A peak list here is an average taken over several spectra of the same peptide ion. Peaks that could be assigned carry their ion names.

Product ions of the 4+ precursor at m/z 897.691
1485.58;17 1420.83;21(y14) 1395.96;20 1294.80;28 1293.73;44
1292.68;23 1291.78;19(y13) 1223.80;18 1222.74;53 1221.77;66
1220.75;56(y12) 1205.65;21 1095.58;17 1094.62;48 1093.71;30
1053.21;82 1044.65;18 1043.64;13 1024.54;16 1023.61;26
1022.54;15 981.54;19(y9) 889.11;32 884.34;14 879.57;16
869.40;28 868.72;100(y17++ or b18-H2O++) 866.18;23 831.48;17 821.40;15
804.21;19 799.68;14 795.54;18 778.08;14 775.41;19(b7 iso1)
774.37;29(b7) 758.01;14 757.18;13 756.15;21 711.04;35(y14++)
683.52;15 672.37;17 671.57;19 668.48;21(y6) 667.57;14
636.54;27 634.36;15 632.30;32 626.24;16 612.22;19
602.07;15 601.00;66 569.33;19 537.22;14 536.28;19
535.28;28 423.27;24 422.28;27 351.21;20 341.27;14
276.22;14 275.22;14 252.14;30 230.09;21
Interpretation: AAPMM[Oxidation]QQPAQSNAAAPATVPSMEAPAAAEISGHIVR, probability 45%; or AAPM[Oxidation]MQQPAQSNAAAPATVPSMEAPAAAEISGHIVR, probability 45%
The doubt is over which residue is modified.

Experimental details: This one is from Escherichia coli. Fragmentation | HCD. MS2 resolution: low (0.5 m/z tolerance).